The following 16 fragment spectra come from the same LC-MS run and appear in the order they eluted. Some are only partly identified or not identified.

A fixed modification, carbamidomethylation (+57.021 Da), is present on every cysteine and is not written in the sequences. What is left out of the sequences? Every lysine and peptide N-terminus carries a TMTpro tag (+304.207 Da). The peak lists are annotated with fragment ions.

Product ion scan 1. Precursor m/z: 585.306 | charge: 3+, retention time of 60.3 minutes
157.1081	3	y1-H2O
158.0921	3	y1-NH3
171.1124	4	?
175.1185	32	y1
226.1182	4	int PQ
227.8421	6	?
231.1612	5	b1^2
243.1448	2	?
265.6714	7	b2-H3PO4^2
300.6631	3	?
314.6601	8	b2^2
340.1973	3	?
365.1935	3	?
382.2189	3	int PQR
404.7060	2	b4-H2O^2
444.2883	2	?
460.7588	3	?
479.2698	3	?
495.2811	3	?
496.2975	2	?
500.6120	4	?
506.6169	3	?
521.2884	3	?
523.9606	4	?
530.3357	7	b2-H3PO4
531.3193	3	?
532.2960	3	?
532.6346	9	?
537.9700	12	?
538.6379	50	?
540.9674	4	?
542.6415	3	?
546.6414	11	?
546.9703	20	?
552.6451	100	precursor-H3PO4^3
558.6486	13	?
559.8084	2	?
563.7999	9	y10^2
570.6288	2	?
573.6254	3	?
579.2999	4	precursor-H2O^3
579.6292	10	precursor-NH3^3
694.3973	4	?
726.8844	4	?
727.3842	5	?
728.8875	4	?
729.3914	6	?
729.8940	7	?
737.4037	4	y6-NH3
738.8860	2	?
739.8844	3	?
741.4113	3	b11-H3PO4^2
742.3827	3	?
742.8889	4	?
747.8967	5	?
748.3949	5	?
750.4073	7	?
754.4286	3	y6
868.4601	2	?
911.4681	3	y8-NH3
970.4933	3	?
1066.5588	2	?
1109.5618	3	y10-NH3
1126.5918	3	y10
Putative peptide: RS(+79.97)PTSSPTPQRR (highly likely, 90%)

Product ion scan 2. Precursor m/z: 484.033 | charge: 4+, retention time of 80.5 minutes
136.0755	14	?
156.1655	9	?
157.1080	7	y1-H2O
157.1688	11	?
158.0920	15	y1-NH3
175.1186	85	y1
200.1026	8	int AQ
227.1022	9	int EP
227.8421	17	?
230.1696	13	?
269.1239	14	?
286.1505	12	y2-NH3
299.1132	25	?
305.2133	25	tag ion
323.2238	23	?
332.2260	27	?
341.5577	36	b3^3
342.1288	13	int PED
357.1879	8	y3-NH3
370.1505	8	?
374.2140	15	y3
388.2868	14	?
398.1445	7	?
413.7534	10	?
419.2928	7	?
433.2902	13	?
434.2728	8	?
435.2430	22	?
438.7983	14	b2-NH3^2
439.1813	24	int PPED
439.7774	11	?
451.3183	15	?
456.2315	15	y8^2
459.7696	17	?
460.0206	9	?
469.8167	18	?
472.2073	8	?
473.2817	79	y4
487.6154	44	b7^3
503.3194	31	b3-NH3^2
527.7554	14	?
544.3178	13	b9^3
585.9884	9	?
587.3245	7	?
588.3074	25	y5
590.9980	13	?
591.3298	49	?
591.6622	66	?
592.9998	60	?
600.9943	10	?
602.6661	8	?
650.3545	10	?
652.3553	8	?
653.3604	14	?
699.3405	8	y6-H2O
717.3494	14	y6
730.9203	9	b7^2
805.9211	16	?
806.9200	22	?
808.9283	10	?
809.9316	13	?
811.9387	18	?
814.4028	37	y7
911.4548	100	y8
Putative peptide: RKEPPEDVAQR (almost certain, 99%)

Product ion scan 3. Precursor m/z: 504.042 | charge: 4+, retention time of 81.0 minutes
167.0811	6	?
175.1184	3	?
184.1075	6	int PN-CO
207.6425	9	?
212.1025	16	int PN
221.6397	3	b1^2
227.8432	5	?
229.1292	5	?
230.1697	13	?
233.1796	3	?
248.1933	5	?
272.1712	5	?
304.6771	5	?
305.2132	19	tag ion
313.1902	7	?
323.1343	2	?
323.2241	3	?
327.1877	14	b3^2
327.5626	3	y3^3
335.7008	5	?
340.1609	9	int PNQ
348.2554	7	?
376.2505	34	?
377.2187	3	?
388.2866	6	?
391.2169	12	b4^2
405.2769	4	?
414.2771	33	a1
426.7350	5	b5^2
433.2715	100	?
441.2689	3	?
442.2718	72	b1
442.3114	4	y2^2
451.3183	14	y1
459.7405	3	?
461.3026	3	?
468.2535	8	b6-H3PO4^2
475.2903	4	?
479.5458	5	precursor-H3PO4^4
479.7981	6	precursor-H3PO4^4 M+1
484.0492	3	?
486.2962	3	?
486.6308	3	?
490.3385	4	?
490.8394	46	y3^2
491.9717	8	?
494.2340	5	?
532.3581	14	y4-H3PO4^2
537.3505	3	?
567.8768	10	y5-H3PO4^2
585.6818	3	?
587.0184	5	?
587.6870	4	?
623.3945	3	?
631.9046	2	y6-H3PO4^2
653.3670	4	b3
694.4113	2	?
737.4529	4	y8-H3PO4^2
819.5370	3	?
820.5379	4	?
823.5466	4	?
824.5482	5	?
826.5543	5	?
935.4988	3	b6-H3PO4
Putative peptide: HPNQAT(+79.97)PKK (almost certain, 99%)

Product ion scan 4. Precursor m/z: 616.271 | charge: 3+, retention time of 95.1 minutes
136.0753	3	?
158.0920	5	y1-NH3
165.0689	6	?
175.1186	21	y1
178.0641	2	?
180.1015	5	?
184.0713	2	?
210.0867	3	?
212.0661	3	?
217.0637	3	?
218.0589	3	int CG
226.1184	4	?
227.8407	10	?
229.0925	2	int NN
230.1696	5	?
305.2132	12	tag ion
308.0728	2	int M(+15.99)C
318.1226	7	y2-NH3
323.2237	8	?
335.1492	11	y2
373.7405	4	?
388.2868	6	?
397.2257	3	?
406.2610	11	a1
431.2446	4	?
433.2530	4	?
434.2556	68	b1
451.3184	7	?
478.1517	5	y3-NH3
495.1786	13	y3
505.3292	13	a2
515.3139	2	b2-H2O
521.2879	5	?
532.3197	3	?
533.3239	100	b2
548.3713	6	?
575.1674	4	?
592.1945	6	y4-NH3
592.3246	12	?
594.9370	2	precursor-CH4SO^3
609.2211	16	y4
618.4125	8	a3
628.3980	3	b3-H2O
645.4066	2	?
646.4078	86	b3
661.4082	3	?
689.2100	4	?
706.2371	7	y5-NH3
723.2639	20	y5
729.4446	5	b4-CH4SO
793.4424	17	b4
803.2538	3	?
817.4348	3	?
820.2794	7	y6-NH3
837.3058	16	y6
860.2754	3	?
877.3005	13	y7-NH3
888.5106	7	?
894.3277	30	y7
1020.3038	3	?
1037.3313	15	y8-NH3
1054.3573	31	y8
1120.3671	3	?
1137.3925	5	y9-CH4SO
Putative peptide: EVLM(+15.99)CGNNNCCR (almost certain, 99%)

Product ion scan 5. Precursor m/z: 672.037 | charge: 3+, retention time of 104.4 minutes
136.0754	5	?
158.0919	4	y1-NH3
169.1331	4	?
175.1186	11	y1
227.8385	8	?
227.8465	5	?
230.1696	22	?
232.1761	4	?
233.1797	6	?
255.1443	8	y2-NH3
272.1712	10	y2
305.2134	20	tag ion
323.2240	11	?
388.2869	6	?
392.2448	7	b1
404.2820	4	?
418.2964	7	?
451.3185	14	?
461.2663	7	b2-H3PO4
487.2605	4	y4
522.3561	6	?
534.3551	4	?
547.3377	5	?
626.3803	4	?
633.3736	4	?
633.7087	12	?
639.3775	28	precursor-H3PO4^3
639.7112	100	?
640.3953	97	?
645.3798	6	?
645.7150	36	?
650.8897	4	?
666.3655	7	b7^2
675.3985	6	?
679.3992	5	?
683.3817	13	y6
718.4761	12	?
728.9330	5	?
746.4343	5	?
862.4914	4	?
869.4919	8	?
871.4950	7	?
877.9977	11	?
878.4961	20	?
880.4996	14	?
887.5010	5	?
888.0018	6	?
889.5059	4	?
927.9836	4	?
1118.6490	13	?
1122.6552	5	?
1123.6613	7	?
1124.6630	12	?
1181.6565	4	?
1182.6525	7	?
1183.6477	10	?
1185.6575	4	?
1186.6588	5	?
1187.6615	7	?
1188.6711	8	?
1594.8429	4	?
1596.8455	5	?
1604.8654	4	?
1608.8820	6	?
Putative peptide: SS(+79.97)VGPSKPVSQPR (about even, 60%); alternatively SSVGPS(+79.97)KPVSQPR (less likely, 35%)

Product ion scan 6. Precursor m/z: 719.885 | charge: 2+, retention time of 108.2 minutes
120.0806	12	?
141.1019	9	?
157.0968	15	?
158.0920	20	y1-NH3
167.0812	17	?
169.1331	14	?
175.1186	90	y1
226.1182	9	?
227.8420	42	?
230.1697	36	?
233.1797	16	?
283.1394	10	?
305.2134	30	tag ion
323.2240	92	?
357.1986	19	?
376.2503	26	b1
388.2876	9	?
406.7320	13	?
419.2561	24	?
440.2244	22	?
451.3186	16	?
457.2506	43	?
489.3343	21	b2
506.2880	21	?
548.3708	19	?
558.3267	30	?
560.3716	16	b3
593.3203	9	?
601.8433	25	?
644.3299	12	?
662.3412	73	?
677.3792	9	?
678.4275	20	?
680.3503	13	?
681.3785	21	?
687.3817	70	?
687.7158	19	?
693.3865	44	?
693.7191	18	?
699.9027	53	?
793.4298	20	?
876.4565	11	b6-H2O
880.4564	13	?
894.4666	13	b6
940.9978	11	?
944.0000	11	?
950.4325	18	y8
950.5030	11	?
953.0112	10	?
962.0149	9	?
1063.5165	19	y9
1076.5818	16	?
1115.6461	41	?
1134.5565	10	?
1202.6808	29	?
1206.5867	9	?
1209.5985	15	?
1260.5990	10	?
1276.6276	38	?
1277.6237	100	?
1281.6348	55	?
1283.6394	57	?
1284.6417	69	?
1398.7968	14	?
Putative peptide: ALACSSLQER (highly likely, 90%)

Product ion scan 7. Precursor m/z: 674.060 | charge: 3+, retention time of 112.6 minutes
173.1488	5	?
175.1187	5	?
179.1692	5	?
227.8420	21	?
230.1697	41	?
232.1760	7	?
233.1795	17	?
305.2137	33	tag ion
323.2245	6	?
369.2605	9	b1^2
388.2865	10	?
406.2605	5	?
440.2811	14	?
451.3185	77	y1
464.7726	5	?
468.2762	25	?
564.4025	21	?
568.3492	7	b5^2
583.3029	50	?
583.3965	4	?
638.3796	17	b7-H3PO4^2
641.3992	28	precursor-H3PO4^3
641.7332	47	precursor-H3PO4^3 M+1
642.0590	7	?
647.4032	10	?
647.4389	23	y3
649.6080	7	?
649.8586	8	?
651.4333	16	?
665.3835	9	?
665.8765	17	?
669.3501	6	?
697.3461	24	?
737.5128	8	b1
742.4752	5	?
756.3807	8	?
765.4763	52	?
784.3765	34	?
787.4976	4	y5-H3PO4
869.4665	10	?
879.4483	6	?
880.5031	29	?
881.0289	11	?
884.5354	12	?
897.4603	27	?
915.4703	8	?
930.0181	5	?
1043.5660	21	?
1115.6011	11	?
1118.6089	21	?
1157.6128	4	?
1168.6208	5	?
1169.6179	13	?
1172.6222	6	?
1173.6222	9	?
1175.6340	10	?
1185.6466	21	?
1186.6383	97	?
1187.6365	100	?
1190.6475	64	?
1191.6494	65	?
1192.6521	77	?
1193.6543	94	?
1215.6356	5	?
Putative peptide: KPTAEAS(+79.97)PVK (highly likely, 90%)

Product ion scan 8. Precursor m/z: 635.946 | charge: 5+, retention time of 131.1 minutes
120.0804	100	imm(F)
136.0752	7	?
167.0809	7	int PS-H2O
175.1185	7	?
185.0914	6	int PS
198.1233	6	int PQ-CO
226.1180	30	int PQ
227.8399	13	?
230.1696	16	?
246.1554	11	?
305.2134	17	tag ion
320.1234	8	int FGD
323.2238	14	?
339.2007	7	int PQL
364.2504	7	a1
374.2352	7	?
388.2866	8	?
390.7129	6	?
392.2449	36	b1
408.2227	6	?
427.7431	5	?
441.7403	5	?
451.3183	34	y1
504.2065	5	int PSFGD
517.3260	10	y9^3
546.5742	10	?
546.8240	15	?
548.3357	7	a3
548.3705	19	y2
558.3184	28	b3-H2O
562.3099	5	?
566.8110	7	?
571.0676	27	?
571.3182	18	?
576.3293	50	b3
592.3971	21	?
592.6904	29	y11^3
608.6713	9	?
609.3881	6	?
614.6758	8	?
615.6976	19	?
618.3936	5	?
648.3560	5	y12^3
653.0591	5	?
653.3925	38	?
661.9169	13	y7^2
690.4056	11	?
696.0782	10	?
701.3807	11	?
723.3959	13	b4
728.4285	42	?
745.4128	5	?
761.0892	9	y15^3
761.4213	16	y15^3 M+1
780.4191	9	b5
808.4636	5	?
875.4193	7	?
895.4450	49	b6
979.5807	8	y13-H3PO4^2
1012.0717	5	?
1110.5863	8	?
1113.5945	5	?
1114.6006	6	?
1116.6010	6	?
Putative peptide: SPSFGDPQLS(+79.97)PEARPSTGKPK (highly likely, 95%)

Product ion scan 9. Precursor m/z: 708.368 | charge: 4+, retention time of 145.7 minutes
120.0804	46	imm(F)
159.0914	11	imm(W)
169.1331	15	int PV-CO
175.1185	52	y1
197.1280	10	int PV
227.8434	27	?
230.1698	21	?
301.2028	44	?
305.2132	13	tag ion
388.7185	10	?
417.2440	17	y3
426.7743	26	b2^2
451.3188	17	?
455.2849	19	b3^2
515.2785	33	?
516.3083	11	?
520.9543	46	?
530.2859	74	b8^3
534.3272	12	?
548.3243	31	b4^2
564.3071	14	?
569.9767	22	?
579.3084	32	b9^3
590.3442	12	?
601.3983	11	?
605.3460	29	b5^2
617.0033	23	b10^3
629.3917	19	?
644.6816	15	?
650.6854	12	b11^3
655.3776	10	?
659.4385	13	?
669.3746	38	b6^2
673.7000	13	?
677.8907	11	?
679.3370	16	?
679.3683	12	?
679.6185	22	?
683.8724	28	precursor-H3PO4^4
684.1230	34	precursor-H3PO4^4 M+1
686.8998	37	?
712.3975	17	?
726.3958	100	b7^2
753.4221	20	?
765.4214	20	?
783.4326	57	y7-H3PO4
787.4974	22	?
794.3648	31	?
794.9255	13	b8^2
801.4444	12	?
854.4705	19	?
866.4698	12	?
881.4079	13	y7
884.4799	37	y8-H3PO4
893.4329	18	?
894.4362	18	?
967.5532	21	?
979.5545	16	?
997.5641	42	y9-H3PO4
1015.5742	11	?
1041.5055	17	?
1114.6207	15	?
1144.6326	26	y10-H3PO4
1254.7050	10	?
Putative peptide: KDGWNQNHFITPVS(+79.97)TLER (about even, 55%); alternatively KDGWNQNHFITPVST(+79.97)LER (less likely, 35%); alternatively KDGWNQNHFIT(+79.97)PVSTLER (less likely, 10%)

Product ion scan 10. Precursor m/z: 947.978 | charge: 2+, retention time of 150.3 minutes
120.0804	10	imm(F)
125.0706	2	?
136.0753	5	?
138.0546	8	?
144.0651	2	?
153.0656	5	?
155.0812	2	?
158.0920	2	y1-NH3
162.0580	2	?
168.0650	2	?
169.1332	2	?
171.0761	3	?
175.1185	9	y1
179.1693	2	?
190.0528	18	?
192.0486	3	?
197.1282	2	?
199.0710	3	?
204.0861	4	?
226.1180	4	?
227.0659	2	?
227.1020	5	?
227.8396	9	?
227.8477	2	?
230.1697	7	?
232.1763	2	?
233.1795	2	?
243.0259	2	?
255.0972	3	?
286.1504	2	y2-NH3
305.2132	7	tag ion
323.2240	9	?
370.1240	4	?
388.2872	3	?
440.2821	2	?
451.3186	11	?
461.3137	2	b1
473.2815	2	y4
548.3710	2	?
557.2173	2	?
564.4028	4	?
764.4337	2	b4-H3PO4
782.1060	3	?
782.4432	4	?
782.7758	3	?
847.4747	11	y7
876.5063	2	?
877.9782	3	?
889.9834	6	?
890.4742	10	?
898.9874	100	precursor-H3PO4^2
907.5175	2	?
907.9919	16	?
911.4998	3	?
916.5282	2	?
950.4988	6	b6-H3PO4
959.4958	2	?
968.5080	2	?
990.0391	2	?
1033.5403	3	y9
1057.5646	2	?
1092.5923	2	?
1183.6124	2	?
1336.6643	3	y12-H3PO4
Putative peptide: RSFS(+79.97)ADNFIGIQR (about even, 45%); alternatively RS(+79.97)FSADNFIGIQR (about even, 40%)

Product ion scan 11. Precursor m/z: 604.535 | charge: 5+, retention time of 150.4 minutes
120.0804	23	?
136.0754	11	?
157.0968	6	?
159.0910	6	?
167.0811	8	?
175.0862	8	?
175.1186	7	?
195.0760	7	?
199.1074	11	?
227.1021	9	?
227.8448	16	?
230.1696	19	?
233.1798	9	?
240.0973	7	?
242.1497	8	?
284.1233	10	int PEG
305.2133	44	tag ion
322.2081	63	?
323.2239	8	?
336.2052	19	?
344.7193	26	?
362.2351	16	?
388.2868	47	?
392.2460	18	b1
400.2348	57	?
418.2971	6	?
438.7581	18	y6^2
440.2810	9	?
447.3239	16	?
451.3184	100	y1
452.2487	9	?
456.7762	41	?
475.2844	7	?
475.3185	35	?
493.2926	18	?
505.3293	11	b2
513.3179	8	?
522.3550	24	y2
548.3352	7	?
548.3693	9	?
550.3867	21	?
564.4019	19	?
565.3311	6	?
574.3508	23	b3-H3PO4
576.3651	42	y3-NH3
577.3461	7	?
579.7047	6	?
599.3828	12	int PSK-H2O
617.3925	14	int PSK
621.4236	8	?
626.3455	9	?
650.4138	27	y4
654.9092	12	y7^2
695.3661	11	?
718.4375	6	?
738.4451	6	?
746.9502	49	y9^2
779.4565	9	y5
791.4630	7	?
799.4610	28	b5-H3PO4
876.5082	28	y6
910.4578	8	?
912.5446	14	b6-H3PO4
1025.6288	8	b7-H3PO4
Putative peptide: SLS(+79.97)PQLLQQM(+15.99)PSKPEGAAK (almost certain, 99%)

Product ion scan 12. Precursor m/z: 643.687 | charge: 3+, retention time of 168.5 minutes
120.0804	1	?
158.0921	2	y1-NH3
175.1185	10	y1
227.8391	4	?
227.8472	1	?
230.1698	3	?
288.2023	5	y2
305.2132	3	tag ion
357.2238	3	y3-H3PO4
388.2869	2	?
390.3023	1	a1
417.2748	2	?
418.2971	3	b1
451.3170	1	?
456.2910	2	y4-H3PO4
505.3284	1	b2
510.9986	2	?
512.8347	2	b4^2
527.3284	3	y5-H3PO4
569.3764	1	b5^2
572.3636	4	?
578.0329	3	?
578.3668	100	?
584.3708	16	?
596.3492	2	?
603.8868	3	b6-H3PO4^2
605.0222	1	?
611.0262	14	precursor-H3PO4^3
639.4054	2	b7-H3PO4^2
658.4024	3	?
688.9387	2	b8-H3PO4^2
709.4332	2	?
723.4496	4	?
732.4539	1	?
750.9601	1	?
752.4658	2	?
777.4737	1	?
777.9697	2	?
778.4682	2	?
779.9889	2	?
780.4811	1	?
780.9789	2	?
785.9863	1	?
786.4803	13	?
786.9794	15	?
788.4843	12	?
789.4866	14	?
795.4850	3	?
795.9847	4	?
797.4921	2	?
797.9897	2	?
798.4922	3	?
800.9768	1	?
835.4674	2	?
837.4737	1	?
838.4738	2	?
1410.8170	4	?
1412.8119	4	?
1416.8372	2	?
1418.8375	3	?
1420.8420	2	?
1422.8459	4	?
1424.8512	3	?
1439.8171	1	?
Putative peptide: LSSKLS(+79.97)AVS(+79.97)LR (almost certain, 99%)

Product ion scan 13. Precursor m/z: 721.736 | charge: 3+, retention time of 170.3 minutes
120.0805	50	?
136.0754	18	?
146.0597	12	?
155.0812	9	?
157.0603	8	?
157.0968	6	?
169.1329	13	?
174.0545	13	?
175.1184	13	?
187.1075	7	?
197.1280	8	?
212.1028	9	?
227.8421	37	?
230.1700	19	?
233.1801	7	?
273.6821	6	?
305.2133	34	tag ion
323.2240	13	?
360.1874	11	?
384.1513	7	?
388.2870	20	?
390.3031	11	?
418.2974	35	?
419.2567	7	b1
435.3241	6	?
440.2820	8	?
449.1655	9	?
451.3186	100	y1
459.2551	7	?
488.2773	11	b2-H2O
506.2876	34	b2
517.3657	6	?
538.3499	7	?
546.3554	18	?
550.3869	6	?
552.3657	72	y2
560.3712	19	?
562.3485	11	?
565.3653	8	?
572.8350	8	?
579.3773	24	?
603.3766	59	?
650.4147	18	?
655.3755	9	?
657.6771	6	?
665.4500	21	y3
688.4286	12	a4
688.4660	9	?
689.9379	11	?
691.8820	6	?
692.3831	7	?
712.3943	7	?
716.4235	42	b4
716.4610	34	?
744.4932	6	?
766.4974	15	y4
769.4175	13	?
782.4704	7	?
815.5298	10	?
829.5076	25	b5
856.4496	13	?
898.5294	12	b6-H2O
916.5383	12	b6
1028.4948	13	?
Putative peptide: NSPLLSVS(+79.97)SQTITK (about even, 60%); alternatively NSPLLSVSS(+79.97)QTITK (less likely, 35%)

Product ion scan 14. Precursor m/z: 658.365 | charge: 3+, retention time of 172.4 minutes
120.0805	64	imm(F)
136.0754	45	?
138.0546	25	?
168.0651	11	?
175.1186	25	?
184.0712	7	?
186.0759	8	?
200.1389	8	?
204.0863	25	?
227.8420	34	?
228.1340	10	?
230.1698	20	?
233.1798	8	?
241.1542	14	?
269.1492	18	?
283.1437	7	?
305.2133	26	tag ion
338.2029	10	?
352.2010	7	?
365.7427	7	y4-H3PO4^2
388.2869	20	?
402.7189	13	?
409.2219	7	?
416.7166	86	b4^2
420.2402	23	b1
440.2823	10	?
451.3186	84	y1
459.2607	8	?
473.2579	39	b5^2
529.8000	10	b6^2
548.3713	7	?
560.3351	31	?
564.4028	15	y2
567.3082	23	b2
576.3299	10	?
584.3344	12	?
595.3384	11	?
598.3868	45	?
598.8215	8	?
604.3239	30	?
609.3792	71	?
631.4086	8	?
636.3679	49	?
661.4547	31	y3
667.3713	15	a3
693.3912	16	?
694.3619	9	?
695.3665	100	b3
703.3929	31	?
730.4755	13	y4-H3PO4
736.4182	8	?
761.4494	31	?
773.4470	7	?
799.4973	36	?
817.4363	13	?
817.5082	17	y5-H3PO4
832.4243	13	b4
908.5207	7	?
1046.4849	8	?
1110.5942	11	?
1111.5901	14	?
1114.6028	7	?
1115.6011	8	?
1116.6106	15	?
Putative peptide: DFQHLISS(+79.97)PLK (almost certain, 98%)

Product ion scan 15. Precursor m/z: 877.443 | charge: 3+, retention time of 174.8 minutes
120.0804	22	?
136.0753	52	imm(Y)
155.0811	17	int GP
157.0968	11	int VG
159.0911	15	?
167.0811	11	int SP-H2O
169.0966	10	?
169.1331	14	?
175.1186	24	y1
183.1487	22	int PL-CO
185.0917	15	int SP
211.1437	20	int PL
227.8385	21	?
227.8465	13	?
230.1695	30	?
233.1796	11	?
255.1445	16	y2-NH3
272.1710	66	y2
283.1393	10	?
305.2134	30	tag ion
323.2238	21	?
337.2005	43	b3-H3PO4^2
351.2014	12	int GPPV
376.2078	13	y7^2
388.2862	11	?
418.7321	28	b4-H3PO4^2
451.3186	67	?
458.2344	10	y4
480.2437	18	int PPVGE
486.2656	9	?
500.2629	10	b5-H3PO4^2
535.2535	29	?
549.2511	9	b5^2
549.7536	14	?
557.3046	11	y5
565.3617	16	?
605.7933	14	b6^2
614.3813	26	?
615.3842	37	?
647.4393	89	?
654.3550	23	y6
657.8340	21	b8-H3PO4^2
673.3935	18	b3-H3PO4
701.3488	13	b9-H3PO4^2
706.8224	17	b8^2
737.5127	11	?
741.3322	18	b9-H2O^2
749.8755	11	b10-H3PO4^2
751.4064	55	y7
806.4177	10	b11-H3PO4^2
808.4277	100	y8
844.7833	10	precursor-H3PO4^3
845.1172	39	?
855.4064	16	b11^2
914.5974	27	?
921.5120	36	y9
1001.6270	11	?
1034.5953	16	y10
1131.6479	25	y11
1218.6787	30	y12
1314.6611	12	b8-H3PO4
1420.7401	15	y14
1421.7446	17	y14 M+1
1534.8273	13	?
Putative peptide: RET(+79.97)YYLSDSPLLGPPVGEPR (almost certain, 99%)

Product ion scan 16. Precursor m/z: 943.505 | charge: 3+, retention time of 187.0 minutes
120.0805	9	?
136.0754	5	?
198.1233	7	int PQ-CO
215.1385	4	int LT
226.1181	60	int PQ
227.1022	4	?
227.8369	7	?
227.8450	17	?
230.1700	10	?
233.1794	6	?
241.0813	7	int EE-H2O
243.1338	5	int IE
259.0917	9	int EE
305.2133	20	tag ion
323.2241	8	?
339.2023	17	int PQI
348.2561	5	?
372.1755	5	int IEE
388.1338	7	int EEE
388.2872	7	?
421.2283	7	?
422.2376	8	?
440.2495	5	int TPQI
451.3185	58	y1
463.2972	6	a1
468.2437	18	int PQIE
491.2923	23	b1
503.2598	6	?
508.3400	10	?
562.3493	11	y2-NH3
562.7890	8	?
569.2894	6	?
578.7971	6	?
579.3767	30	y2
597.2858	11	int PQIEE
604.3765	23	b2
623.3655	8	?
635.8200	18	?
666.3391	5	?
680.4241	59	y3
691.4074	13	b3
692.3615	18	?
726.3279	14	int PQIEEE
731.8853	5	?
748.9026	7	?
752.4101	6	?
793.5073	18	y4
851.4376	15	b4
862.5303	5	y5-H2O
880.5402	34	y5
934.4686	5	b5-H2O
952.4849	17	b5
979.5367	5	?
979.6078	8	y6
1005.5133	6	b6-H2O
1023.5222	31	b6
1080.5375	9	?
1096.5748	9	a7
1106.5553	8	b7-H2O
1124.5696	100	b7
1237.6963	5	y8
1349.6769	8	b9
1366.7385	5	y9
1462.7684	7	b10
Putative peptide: WLSCTATPQIEEEVSLTQK (almost certain, 99%)

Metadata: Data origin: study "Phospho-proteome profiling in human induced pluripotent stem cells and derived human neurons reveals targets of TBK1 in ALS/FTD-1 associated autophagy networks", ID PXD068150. Organism: Homo sapiens. The study identifies TBK1 phosphorylation targets linked to ALS/FTD by comparing isogenic induced pluripotent stem cell lines with different TBK1 genotypes, both as proliferating stem cells and as induced excitatory neurons. Samples were multiplexed with TMTpro 18-plex labels and analysed by phosphoproteomics normalised to protein abundance. Conditions of this sample: method: TMTpro 18-plex, Orbitrap HCD MS2. Enzymatic digestion was performed using trypsin. For these spectra the fragmentation method was HCD.